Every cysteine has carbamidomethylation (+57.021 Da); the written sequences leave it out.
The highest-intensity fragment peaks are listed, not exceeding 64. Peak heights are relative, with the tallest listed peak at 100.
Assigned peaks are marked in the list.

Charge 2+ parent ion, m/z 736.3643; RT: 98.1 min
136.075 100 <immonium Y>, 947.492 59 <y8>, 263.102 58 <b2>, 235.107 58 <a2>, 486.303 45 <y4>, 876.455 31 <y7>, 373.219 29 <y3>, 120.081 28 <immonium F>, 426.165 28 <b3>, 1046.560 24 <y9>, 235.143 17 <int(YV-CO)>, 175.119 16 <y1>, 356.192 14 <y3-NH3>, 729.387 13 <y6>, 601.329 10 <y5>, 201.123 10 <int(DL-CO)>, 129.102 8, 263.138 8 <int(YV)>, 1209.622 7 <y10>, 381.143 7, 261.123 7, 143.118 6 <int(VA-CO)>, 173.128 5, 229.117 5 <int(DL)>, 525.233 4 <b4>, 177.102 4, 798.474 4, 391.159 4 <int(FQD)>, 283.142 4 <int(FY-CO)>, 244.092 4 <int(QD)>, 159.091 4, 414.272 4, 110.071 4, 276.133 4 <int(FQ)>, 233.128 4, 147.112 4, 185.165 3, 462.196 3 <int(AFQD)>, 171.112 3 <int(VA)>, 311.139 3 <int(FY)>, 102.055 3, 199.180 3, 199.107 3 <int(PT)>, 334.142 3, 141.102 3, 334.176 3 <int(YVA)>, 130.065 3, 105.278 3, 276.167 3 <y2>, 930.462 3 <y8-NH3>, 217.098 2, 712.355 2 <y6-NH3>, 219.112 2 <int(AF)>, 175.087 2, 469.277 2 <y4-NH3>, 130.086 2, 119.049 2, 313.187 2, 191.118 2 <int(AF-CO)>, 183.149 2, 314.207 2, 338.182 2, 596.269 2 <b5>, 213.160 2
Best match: DFYVAFQDLPTR, almost certain
Elemental formula: C69H98N16O20; Calculated monoisotopic mass: 1470.7143 Da; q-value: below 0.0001; From protein: DNA replication licensing factor MCM6 (MCM6, Q14566); Location: 109-120; Organism: Homo sapiens; Measured neutral mass: 1470.714 Da

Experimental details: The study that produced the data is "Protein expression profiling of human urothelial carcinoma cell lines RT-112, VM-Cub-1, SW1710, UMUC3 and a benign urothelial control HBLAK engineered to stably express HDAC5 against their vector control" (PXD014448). Sample: Homo sapiens. The sample: strain: UM-UC-3; material: cultured cells; genotype: HDAC5 overexpression (lentiviral); health: urothelial carcinoma; medium: DMEM GlutaMAX with 10% fetal calf serum. For digestion, trypsin was used. Which instrument and fragmentation? Q Exactive and HCD.